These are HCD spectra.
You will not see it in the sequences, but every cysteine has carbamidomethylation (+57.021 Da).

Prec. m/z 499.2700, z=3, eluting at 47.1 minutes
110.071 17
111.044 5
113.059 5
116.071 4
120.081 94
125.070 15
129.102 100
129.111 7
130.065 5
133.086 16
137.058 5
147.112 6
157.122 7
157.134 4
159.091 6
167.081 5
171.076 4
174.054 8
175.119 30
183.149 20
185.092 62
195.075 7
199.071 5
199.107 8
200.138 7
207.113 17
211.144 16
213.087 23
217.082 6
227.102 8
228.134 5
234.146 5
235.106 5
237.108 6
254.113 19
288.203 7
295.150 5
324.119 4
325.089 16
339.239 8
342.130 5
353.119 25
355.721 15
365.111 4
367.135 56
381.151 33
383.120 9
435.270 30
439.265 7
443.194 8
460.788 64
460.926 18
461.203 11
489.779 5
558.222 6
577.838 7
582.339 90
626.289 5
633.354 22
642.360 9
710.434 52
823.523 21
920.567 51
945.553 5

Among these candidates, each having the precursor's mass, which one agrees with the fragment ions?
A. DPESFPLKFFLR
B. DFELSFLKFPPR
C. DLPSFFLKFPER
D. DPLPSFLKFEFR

A.

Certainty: 0.99
Fragment matches: 120.081 = Imm-F | 175.119 = y1 | 183.149 = int(PL-CO) | 185.092 = a2 | 195.075 = b2-H2O | 199.071 = int(ES-H2O) | 199.107 = int(PE-CO) | 207.113 = int(SF-CO) | 211.144 = int(PL) | 213.087 = b2 | 217.082 = int(ES) | 227.102 = int(PE) | 235.106 = int(SF) | 288.203 = y2 | 324.119 = b3-H2O | 339.239 = int(PLK) | 342.130 = b3 | 355.721 = y5++ | 435.270 = y3 | 460.788 = y7++ | 460.926 = y11+++ | 461.203 = int(PESF) | 558.222 = b5-H2O | 577.838 = y9++ | 582.339 = y4 | 633.354 = y10-H2O++ | 642.360 = y10++ | 710.434 = y5 | 823.523 = y6 | 920.567 = y7